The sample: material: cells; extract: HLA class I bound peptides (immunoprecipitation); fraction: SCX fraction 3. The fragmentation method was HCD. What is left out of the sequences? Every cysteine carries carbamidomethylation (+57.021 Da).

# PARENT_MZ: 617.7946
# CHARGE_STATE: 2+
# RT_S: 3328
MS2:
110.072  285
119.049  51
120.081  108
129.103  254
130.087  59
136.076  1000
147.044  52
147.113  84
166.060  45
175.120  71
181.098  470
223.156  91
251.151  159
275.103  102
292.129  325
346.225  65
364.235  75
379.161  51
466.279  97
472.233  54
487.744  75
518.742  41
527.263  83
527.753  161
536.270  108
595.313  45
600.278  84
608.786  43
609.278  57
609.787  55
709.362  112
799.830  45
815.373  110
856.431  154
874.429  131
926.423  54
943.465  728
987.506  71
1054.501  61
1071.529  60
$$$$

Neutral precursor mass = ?
1233.575 Da, the result of (m/z minus 1.00728) times 2.

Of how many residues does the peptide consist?
Its length is 9 residues.

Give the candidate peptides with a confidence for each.
YQSFNEYRK
Conf.: very strong, 99%

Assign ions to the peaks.
147.113,y1
466.279,y3
709.362,y5
856.431,y6
943.465,y7
472.233,y7²⁺
1071.529,y8
536.270,y8²⁺
292.129,b2
379.161,b3
129.103,y1-H2O
130.087,y1-NH3
1054.501,y8-NH3
527.263,y8-H2O²⁺
527.753,y8-NH3²⁺
275.103,b2-NH3
608.786,precursor-H2O²⁺
609.278,precursor-NH3²⁺
120.081,imm(F)
136.076,imm(Y)

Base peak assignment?
m/z 136.076 corresponds to imm(Y), i.e. the immonium ion of tyrosine.

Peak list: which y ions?
y1, y3, y5, y6, y7 and y8.

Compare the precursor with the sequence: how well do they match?
The calculated m/z equals 617.7962; accordingly, the error equals -2.6 ppm.